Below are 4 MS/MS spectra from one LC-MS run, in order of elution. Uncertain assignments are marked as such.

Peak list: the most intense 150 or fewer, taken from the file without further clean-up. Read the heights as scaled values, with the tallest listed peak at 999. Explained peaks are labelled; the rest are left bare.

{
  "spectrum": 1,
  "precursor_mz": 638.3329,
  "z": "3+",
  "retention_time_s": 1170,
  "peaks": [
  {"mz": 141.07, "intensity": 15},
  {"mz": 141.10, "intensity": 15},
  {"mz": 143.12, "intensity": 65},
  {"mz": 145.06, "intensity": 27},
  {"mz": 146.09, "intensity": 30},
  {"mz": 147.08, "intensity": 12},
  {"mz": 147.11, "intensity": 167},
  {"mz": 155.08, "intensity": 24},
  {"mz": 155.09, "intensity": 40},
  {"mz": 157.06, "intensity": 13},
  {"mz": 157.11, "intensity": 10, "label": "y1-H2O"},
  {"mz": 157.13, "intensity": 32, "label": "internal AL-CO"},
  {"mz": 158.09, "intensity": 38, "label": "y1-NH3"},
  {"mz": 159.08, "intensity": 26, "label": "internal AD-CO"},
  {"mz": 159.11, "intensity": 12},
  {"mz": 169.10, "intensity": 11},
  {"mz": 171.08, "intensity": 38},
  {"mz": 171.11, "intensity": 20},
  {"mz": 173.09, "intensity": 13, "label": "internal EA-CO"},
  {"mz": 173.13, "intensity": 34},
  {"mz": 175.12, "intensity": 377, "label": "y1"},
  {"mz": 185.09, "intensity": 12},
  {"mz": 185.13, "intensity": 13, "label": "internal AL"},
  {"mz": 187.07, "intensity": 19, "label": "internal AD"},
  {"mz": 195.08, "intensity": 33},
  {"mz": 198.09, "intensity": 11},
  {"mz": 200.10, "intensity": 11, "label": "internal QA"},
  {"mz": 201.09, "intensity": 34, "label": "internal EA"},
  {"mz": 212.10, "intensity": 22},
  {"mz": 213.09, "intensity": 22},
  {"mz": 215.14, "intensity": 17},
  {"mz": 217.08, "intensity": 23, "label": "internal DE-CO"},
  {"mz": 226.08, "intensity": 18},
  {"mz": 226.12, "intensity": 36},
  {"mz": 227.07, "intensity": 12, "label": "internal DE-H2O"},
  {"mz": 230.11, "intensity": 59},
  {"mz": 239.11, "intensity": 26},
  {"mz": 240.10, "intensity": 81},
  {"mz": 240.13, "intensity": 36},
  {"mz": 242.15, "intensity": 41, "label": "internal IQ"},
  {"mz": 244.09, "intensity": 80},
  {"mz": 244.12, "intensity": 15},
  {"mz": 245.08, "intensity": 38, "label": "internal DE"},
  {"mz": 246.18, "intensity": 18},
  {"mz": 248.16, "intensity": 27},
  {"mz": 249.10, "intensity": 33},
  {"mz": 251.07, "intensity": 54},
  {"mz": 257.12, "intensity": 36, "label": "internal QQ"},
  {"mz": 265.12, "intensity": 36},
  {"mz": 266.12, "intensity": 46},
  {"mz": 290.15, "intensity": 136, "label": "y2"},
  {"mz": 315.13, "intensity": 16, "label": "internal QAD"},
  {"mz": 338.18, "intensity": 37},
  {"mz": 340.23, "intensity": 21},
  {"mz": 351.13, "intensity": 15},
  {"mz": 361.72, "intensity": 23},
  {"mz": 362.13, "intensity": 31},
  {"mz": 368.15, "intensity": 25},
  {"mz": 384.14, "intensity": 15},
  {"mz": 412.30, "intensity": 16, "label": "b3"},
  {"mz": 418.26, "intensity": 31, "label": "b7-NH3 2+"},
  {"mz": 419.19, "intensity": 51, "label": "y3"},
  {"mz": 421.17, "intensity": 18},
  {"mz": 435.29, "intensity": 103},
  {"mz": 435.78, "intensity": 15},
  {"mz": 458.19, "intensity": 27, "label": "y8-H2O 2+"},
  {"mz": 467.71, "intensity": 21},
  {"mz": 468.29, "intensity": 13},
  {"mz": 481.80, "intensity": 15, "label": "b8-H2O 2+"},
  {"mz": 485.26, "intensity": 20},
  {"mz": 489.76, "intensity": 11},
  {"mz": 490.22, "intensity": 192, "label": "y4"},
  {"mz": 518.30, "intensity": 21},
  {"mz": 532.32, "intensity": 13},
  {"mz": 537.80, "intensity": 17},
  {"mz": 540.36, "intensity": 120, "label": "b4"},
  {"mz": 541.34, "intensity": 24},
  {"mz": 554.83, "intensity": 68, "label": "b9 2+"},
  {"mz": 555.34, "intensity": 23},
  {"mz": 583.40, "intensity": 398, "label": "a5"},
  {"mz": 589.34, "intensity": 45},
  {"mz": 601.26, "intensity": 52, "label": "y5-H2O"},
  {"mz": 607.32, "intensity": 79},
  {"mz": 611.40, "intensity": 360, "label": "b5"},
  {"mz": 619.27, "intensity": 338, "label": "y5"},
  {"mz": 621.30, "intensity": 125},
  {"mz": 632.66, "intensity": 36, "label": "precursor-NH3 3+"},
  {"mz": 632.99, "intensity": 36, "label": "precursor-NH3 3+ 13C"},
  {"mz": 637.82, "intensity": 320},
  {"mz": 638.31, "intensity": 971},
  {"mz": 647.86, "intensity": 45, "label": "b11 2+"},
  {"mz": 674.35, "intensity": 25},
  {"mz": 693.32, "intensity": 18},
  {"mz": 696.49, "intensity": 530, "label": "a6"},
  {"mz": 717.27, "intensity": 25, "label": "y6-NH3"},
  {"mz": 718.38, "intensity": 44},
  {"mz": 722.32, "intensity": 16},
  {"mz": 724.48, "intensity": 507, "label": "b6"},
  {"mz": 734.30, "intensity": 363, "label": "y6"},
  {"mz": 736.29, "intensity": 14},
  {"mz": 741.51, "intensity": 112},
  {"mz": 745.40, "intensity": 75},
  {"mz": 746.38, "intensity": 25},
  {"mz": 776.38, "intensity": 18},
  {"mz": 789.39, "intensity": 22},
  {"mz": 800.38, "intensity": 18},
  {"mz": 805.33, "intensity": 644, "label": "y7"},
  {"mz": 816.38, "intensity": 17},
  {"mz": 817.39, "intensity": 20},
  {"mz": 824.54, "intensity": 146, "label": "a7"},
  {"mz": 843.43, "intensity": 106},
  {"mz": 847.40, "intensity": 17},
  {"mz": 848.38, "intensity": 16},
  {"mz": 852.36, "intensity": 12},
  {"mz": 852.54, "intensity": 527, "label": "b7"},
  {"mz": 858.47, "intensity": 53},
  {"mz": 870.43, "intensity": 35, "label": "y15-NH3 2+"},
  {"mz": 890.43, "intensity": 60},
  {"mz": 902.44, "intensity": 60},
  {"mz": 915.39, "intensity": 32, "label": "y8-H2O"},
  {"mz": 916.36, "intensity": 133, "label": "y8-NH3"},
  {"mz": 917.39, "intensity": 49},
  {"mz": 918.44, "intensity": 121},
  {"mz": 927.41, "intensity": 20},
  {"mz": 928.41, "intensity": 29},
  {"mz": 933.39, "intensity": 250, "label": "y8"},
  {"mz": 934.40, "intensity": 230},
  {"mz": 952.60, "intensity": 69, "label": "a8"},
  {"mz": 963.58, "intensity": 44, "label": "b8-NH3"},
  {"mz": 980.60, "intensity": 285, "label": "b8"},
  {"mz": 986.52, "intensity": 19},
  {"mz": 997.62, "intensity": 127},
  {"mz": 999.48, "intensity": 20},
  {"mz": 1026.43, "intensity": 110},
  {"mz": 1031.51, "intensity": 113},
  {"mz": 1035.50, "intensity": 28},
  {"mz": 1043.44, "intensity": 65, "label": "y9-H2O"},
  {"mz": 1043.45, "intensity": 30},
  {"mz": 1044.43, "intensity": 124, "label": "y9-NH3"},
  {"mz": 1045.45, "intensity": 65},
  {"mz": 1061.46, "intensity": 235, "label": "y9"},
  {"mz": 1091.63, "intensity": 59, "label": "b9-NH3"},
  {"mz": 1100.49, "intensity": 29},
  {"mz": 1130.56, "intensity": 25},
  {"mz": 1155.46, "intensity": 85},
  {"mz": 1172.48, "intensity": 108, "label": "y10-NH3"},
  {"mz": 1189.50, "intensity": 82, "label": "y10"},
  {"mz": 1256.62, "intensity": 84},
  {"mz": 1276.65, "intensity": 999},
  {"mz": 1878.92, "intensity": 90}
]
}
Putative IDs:
#1 RK(+14.02)IQALQQQADEAEDR - 75%
#2 R(+14.02)KIQALQQQADEAEDR - 10%
Precursor neutral mass: 1911.977 Da

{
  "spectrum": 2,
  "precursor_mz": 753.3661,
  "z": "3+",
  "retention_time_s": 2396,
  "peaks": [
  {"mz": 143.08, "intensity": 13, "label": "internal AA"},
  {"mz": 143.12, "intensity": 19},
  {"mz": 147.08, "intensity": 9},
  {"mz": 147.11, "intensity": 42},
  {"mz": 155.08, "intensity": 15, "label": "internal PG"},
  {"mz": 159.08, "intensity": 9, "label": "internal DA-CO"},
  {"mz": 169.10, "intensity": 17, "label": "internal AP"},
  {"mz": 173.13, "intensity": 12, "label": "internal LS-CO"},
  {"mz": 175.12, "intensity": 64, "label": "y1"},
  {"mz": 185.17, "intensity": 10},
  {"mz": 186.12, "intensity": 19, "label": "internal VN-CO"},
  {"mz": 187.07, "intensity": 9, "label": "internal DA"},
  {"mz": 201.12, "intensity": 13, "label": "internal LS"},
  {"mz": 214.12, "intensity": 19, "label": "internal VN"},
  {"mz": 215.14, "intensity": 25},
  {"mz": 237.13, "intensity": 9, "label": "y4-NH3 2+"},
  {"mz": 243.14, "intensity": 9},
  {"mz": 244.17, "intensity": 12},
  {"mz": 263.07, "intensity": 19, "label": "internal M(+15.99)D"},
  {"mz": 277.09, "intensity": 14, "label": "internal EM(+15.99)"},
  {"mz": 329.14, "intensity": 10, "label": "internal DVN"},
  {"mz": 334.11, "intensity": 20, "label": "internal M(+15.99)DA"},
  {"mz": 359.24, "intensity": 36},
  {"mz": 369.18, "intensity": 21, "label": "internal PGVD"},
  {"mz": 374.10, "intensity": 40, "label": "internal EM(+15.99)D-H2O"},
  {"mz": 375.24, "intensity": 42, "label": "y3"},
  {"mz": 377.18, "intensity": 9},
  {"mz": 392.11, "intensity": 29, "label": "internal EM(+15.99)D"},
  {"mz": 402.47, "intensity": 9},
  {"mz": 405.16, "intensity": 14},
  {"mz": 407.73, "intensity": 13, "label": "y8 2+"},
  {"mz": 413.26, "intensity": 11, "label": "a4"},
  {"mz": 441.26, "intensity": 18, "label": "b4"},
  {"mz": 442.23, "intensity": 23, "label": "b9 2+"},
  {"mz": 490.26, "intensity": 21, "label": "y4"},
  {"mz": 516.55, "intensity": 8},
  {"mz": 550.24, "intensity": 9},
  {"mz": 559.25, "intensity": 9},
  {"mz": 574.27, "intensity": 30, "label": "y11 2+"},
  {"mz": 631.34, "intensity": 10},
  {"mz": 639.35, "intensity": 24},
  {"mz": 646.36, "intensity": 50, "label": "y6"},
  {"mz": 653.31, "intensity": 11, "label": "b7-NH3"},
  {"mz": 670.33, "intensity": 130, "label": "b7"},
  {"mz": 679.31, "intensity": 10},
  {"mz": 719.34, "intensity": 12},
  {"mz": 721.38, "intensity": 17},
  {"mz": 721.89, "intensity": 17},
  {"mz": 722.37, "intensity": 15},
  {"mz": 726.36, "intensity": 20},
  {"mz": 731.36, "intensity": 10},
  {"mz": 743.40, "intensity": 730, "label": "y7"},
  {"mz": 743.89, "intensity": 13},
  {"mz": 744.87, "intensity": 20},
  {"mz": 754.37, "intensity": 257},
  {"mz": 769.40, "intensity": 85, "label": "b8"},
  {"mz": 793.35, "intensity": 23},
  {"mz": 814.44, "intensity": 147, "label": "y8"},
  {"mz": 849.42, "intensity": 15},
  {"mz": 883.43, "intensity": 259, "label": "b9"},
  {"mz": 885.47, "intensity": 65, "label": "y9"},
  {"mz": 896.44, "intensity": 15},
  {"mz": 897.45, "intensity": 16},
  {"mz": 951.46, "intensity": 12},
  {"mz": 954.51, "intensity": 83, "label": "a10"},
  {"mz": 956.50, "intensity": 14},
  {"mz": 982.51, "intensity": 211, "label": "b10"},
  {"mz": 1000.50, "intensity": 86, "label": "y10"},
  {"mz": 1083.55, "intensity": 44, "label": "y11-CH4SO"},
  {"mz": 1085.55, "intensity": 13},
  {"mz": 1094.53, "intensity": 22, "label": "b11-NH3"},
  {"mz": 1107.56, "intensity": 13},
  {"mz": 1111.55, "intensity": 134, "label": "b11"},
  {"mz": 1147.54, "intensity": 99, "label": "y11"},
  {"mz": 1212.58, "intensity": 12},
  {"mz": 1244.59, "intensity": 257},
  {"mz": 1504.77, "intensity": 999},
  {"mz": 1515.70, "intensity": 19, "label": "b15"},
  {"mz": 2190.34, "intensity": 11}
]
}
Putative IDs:
#1 RGQVGGDVNVEM(+15.99)DAAPGVDLSR - 99%
Chemical formula: C91H152N30O35S; Intensity explained: 57%; Backbone bonds with an ion: 14 of 21; Precursor neutral mass: 2257.076 Da; Residues whose order the peaks leave open: R1-V4, G5-D7, G17-V18, L20-S21

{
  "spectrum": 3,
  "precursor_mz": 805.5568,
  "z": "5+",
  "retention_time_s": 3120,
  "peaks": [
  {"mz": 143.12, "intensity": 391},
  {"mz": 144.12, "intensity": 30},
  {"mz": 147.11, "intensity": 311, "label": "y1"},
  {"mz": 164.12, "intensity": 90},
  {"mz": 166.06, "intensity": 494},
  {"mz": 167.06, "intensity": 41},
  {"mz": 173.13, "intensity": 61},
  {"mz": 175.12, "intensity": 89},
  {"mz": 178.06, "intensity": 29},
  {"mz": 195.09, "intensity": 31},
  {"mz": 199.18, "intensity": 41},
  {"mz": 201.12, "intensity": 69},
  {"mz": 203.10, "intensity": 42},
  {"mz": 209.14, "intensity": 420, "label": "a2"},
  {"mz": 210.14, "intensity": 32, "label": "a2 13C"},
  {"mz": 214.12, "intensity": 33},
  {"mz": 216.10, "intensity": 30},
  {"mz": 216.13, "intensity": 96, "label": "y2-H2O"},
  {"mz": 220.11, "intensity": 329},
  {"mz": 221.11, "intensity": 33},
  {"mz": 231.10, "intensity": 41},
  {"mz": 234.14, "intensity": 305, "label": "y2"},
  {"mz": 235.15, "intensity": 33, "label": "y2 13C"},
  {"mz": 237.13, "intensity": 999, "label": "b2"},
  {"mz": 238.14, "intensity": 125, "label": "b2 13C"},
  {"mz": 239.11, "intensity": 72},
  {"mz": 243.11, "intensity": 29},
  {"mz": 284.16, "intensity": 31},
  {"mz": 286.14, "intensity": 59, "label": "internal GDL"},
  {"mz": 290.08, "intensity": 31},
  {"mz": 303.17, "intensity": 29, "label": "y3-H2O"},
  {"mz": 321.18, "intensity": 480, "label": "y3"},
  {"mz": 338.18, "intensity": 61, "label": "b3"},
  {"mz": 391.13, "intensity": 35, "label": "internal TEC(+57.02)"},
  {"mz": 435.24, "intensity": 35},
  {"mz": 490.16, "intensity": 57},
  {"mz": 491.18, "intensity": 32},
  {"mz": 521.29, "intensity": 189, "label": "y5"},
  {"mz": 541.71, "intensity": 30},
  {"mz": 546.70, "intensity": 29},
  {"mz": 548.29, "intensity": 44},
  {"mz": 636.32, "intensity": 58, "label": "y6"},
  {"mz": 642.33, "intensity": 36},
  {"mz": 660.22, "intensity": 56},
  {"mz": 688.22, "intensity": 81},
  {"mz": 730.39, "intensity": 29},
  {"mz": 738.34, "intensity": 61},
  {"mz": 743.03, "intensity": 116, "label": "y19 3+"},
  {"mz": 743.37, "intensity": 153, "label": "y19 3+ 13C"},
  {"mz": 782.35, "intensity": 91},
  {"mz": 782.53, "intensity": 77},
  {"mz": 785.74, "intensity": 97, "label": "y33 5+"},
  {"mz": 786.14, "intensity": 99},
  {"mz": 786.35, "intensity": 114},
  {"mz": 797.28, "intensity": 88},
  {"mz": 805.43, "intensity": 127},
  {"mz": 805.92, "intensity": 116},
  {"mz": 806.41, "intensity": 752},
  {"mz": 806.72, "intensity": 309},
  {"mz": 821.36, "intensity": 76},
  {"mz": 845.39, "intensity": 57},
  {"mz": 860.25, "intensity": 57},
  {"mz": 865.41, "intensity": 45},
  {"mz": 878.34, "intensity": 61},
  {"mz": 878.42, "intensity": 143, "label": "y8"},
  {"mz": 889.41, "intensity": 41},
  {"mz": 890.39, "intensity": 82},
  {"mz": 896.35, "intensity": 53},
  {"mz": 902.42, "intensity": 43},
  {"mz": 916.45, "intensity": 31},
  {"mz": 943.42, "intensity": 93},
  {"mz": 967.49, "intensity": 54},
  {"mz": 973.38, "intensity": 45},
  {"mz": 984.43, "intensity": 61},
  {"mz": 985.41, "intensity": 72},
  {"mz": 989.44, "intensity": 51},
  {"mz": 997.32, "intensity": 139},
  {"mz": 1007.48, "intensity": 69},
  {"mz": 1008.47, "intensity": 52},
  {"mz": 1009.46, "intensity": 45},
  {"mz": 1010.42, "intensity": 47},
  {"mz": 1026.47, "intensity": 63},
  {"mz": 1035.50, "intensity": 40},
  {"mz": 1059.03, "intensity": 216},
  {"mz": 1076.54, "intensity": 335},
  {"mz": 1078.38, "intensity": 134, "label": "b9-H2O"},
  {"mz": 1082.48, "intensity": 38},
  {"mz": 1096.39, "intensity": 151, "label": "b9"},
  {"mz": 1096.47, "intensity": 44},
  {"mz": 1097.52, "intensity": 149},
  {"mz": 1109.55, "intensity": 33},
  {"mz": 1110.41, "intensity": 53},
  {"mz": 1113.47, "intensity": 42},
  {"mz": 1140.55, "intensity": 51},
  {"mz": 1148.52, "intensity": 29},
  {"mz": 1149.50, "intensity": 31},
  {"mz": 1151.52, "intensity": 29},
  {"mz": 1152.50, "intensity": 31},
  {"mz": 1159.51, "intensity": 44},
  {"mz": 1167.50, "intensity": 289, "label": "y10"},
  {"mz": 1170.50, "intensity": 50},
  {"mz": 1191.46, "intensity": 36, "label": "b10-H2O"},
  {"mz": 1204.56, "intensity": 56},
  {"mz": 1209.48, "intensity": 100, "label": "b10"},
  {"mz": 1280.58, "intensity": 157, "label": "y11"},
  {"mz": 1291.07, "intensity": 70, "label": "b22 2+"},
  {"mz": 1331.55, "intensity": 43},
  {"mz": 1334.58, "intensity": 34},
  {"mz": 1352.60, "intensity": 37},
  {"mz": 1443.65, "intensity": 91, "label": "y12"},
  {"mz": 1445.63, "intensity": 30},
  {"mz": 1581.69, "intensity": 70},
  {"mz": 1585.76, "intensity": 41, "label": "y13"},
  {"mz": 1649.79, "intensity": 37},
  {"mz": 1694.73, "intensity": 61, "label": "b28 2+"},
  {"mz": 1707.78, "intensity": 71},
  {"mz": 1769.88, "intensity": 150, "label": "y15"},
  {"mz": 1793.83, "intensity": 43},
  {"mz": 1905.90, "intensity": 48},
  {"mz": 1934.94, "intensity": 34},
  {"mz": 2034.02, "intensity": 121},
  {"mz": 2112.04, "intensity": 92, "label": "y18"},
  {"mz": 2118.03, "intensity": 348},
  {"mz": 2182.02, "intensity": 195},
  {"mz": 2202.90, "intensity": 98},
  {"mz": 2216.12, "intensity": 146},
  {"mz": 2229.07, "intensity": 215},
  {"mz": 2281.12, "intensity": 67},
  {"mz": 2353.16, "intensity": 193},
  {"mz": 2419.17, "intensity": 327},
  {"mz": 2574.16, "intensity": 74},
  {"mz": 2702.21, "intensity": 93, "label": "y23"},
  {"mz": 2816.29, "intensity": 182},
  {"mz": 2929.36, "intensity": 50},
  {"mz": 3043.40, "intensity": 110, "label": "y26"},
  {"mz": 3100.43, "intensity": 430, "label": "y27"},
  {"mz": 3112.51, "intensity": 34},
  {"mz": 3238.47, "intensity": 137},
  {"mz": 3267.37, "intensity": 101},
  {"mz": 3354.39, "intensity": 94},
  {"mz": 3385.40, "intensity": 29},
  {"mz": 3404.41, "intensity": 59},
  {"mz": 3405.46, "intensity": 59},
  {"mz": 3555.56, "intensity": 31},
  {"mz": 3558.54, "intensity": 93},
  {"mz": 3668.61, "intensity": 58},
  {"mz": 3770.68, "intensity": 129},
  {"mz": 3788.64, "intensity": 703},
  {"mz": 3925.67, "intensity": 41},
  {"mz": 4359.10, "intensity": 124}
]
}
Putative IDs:
#1 VHTEC(+57.02)C(+57.02)HGDLLEC(+57.02)ADDRADLAK(+14.02)YIC(+57.02)ENQDSISSK - 70%
Precursor neutral mass: 4022.748 Da

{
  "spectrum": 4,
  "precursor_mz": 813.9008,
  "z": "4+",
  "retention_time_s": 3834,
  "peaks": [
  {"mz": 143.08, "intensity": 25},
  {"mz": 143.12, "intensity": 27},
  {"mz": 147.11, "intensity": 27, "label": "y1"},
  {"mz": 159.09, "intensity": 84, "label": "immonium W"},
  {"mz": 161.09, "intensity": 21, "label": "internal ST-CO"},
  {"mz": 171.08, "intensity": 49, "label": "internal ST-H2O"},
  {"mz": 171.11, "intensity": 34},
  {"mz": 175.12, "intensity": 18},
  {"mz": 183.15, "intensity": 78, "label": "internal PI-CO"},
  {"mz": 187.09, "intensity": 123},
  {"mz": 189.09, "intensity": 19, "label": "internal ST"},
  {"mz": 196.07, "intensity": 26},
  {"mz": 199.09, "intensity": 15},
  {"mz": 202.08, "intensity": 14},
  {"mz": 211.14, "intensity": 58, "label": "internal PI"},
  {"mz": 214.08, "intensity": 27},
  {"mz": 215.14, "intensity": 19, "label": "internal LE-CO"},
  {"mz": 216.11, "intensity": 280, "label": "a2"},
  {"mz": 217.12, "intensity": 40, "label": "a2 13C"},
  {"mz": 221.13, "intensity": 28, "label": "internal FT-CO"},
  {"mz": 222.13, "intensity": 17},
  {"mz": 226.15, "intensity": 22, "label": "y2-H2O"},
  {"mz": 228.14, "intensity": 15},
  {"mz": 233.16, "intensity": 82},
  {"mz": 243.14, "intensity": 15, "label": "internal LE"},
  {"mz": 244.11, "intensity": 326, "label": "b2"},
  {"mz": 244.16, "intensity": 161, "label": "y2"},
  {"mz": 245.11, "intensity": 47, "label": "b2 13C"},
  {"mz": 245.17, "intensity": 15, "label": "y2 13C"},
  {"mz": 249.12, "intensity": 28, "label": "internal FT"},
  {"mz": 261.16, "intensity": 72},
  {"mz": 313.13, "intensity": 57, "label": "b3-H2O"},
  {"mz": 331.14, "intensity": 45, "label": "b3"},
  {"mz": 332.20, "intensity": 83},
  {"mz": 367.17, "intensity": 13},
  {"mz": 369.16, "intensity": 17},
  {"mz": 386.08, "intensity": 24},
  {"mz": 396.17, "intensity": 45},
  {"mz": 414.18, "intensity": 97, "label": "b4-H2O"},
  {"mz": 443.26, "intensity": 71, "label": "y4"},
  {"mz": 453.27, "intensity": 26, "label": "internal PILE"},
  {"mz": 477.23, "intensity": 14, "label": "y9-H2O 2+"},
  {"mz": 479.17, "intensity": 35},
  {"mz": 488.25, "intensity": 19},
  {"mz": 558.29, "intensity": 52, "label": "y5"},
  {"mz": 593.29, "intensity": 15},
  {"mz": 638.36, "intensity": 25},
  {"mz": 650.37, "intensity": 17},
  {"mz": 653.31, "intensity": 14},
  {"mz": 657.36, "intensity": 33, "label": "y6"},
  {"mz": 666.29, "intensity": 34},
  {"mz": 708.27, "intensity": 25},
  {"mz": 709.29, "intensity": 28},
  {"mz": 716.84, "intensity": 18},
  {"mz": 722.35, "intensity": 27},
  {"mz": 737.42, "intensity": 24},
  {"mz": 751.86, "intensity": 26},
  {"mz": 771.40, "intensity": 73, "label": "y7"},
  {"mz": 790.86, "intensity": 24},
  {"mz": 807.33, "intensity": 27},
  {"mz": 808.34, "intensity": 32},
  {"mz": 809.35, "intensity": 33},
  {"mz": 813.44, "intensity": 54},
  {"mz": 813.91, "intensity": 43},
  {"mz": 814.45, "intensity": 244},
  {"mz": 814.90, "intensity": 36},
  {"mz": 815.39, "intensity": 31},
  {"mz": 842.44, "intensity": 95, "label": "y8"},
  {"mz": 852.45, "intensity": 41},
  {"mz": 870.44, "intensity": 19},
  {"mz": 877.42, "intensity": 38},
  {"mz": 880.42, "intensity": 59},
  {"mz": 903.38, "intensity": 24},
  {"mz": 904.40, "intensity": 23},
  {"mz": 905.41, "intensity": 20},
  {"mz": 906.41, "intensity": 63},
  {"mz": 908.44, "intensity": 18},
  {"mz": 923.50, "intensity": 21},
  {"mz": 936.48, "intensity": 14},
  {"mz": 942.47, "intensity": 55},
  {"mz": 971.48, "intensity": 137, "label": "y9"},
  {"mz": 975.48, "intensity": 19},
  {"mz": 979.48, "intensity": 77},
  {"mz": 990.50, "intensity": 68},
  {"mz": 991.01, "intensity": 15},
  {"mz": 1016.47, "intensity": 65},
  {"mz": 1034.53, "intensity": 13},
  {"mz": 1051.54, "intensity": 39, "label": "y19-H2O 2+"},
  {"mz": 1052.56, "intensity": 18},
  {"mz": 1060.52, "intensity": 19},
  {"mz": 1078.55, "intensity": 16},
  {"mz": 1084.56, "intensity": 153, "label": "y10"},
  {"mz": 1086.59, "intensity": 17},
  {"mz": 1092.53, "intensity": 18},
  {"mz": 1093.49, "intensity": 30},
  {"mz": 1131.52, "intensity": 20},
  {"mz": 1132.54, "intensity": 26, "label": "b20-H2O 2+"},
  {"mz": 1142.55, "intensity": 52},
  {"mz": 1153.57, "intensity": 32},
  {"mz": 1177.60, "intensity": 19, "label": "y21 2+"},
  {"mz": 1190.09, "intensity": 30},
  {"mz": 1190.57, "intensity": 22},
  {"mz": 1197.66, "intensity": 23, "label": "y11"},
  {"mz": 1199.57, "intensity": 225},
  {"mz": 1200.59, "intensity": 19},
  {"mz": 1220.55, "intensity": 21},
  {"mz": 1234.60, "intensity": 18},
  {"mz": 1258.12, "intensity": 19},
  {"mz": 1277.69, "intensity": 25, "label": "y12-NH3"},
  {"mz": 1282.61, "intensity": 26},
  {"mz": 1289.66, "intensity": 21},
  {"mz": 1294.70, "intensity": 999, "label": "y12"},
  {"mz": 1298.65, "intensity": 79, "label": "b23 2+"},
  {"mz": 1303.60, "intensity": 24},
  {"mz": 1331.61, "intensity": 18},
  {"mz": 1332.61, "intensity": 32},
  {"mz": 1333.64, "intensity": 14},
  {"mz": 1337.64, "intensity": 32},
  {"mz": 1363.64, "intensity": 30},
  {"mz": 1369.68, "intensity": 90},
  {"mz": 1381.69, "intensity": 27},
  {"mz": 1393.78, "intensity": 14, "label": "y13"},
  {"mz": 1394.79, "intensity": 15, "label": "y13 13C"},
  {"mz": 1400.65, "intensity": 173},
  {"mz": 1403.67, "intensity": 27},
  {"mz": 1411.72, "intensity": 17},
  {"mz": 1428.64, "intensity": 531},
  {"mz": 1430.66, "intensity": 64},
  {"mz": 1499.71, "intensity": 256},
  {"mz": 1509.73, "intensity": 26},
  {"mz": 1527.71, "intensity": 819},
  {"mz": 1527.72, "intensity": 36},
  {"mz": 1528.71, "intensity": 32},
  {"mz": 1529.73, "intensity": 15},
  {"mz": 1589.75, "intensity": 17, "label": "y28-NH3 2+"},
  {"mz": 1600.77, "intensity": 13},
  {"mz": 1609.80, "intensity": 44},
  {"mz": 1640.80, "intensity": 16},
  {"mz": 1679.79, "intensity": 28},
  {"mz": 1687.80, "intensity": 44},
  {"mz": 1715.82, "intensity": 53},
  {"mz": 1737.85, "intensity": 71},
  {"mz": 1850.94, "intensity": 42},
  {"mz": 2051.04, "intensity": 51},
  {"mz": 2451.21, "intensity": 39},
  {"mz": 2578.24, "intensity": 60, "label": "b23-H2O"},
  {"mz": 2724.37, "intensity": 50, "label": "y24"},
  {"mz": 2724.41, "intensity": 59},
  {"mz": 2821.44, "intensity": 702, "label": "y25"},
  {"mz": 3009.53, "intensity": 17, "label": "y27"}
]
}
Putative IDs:
#1 GWSTPPIC(+57.02)SFTK(+14.02)GEC(+57.02)HVPILEANVDAQPK - 70%
#2 GWSTPPIC(+57.02)SFTKGE(+14.02)C(+57.02)HVPILEANVDAQPK - 10%
Precursor neutral mass: 3251.574 Da

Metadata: The sample material stems from Homo sapiens. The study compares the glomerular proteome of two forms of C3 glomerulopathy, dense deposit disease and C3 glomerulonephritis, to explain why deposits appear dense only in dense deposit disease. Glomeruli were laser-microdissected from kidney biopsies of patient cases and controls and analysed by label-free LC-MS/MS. Conditions of this sample: material: laser-microdissected glomeruli (FFPE kidney biopsy); clinical group: C3 glomerulonephritis. The protease here was trypsin.